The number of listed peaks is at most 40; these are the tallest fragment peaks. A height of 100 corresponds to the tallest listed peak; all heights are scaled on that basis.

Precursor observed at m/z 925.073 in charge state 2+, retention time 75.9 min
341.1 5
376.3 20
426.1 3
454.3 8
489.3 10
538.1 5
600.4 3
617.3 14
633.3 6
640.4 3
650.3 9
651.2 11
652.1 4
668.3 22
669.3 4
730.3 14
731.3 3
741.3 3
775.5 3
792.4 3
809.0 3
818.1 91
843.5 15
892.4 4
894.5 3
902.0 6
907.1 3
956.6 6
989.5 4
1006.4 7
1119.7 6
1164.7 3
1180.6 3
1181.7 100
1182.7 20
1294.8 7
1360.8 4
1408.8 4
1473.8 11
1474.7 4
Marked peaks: y8 (1181.7), y12++ (818.1), b6 (668.3), y8 isotope (1182.7), y1 (376.3), y5 (843.5), y4 (730.3), y3 (617.3), b13 (1473.8), b6-NH3 (651.2), y2 (489.3), b6-H2O (650.3), y9 (1294.8), b9 (1006.4), b10 (1119.7), y6 (956.6), b5-NH3 (538.1), b6 isotope (669.3), b12 (1360.8), b13 isotope (1474.7), y10 (1408.8), b9-NH3 (989.5), b6-NH3 isotope (652.1), y3-NH3 (600.4), y8-NH3 (1164.7), y12-H2O++ (809.0), y4 isotope (731.3), a6 (640.4)
Top hit: ITPENLPQILLQLK[TMT6plex]
How sure: firm, 99%
PTMs: a TMT 6/10/11-plex tag on K14
Chemical formula: C83[13C]4H150N19[15N]O23
Backbone bonds with an ion: 10 of 13
Protein match: Matrin-3 (MATR3, P43243)

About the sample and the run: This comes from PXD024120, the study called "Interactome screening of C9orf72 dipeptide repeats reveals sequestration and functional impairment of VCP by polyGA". Sampled organism(s): Homo sapiens. Conditions of this sample: strain: HEK293T; material: cells; extract: streptavidin pull-down of biotinylated proteins; mixed conditions: BioID2 alone, BioID2-polyGP, -polyGA, -polyPA, -polyGR, -polyPR, pools. The enzyme used for digestion was trypsin. Instrument: Orbitrap Fusion Lumos; fragmentation: CID. The fragment scans are low resolution (about ±0.5 m/z).